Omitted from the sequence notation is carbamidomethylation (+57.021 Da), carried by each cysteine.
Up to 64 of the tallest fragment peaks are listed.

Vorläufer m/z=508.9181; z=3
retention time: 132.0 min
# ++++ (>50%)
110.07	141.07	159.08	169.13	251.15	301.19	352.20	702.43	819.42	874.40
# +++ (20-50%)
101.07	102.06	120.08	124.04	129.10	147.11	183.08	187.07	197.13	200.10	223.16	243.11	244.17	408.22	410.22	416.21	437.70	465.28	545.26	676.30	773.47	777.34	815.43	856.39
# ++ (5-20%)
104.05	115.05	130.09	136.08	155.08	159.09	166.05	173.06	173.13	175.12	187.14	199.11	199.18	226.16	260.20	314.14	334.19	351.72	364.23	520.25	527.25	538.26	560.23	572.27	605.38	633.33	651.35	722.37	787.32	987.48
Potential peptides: {"GETIHIPTMEN(+0.98)GPK": "very high, 99%"}
Formula: C65H105N17O23S
Error: +2.3 ppm
Source protein: Branched-chain-amino-acid aminotransferase, cytosolic (BCAT1, P54687)
Residues: 347-360
Taxon: Homo sapiens
Neutral mass: 1523.732 Da
Peaks accounted for: 147.11 -> y1 | 244.17 -> y2 | 301.19 -> y3 | 416.21 -> y4 | 545.26 -> y5 | 676.30 -> y6 | 777.34 -> y7 | 874.40 -> y8 | 437.70 -> y8++ | 987.48 -> y9 | 187.07 -> b2 | 538.26 -> b5 | 651.35 -> b6 | 129.10 -> y1-H2O | 130.09 -> y1-NH3 | 226.16 -> y2-H2O | 527.25 -> y5-H2O | 856.39 -> y8-H2O | 520.25 -> b5-H2O | 633.33 -> b6-H2O | 159.08 -> a2 | 334.19 -> int(TIH-H2O) | 352.20 -> int(TIH) | 364.23 -> int(IHI) | 465.28 -> int(TIHI) | 102.06 -> imm. E | 104.05 -> imm. M | 110.07 -> imm. H

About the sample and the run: The sample is from Homo sapiens. Proteins were proteolysed with trypsin. Fragmentation method: HCD.